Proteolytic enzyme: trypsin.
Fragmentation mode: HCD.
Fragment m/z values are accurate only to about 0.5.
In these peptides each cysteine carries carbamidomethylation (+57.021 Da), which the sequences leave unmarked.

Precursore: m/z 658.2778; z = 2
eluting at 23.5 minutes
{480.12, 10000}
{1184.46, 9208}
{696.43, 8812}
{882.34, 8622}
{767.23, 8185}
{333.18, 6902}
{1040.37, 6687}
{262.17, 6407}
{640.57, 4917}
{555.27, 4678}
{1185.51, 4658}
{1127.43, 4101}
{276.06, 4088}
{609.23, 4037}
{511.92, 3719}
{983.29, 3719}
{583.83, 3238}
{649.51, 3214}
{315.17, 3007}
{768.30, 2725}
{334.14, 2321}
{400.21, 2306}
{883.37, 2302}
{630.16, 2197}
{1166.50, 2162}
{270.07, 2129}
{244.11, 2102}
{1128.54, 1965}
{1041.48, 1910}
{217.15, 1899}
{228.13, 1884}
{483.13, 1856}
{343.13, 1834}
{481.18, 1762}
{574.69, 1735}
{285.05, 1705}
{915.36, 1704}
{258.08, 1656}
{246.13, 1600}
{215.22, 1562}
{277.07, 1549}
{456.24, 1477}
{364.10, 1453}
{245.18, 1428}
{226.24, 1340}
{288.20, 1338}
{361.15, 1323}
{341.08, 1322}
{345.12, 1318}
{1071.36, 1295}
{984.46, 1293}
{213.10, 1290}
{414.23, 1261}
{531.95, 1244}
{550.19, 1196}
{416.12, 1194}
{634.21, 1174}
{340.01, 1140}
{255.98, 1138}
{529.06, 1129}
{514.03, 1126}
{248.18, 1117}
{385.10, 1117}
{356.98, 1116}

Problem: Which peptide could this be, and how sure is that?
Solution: MGSGTDASEFADK (confidence 99%)

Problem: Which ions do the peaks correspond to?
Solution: y2 262.17; y3 333.18; y4 480.12; y5 609.23; y6 696.43; y7 767.23; y8 882.34; y10 1040.37; y11 1127.43; y12 1184.46; b3 276.06; y2-H2O 244.11; y12-H2O 1166.50; b3-H2O 258.08; b5-H2O 416.12; a3 248.18; y3-H2O or b4-H2O 315.17; y9 or b10 983.29; precursor-H2O++ 649.51; y4 iso1 481.18; y7 iso1 768.30; y8 iso1 883.37; y10 iso1 1041.48; y11 iso1 1128.54; y12 iso1 1185.51

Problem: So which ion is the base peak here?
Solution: m/z 480.12 is assigned as y4, that is, the last 4 residues (FADK), charge 1+.

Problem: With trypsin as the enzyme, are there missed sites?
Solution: Missed cleavages: none.

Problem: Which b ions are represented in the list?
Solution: b3.